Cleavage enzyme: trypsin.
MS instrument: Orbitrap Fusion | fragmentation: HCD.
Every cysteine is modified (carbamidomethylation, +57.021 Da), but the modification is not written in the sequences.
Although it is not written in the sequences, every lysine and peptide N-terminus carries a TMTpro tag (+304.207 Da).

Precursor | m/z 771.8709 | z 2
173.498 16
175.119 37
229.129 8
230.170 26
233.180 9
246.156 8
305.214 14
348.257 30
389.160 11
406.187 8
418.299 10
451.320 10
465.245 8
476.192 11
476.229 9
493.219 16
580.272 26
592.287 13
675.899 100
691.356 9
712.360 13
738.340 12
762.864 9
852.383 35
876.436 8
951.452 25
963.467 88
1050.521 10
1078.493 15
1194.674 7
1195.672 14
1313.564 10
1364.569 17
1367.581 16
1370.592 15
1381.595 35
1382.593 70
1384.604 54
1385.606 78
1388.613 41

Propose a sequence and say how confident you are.
CDSANVVSCAR
Probability: 99%
Other candidates: none in contention

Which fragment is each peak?
963.467 y9, 175.119 y1, 852.383 b5, 580.272 b2, 951.452 b6, 493.219 y4, 1078.493 y10, 305.214 cleaved tag, 592.287 y5, 738.340 b4, 476.192 y4-NH3, 389.160 y3-NH3, 1050.521 b7, 762.864 precursor-H2O++, 691.356 y6, 246.156 y2, 876.436 y8, 465.245 b1, 229.129 y2-NH3, 406.187 y3

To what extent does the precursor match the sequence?
The error is +1.4 ppm, given a calculated m/z of 771.8698.

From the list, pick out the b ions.
b1, b2, b4, b5, b6 and b7.

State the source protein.
Integrin beta (Itgb8, A0ABK0L719), residues 47 to 57.

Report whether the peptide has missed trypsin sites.
No missed cleavages.